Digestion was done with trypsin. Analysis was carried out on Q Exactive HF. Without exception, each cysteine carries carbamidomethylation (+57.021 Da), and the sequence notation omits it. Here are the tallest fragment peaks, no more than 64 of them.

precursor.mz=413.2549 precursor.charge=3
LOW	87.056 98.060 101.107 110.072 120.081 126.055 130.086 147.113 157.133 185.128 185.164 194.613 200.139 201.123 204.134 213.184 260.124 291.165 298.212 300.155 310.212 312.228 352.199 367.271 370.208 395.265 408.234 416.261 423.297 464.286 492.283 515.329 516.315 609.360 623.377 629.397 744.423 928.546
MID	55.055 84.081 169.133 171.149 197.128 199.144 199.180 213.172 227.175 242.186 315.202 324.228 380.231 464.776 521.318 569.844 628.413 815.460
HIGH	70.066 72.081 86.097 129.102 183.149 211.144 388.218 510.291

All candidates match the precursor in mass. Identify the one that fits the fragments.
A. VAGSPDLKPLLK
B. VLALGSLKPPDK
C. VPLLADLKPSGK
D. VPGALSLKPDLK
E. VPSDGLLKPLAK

Choice C, VPLLADLKPSGK. Series b and y, matched ions: 2 for A, 2 for B, 19 for C, 4 for D and 4 for E.

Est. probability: 0.99
Assignments: 147.113 (y1) | 204.134 (y2) | 291.165 (y3) | 388.218 (y4) | 194.613 (y4^2) | 516.315 (y5) | 629.397 (y6) | 315.202 (y6^2) | 744.423 (y7) | 815.460 (y8) | 408.234 (y8^2) | 928.546 (y9) | 464.776 (y9^2) | 521.318 (y10^2) | 569.844 (y11^2) | 380.231 (y11^3) | 197.128 (b2) | 310.212 (b3) | 423.297 (b4) | 609.360 (b6) | 129.102 (y1-H2O) | 130.086 (y1-NH3) | 370.208 (y4-H2O) | 169.133 (a2) | 157.133 (LA-CO internal) | 183.149 (PL-CO internal) | 185.128 (LA internal) | 199.180 (LL-CO internal) | 211.144 (PL internal) | 227.175 (LL internal) | 242.186 (LK internal) | 298.212 (LLA internal) | 300.155 (LAD internal) | 324.228 (PLL internal) | 395.265 (PLLA internal) | 510.291 (PLLAD internal) | 623.377 (PLLADL internal) | 70.066 (immonium P) | 72.081 (immonium V) | 84.081 (immonium K-NH3) | 86.097 (immonium L/I) | 101.107 (immonium K)